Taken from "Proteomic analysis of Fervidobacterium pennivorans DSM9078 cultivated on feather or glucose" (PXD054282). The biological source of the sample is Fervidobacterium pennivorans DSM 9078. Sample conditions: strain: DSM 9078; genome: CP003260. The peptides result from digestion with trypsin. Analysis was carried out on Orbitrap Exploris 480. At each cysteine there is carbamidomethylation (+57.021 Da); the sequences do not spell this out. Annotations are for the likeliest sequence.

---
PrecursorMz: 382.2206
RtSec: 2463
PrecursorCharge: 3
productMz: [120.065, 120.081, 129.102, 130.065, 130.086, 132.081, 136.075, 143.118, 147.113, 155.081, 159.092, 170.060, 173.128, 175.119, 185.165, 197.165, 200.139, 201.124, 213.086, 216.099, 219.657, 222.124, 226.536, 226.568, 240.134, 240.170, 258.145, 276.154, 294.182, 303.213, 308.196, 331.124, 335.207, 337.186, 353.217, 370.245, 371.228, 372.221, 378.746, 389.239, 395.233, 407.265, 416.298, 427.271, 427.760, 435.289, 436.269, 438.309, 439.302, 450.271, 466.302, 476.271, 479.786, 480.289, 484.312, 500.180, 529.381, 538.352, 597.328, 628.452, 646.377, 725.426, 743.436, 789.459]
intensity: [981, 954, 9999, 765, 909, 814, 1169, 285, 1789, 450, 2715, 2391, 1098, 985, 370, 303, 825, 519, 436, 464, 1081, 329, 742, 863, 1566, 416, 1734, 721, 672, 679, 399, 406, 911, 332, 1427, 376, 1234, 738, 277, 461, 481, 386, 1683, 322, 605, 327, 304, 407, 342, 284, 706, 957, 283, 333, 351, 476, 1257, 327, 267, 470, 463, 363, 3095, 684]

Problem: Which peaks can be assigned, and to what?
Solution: 159.092: imm. W; 416.298: y3; 529.381: y4; 175.119: y1; 200.139: y3-NH3^2; 303.213: y2; 427.760: y7-NH3^2; 500.180: b4-NH3; 628.452: y5; 480.289: y8^2 iso1; 436.269: y7^2; 479.786: y8^2

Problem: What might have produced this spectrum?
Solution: WSQDVILKR - 0.99

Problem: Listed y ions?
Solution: y1, y2, y3, y4, y5, y7 and y8.

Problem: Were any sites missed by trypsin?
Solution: 1 missed: after K8.

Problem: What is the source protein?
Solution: Oxidoreductase, aryl-alcohol dehydrogenase like protein (Ferpe_1197, H9UCP2), residues 224 to 232.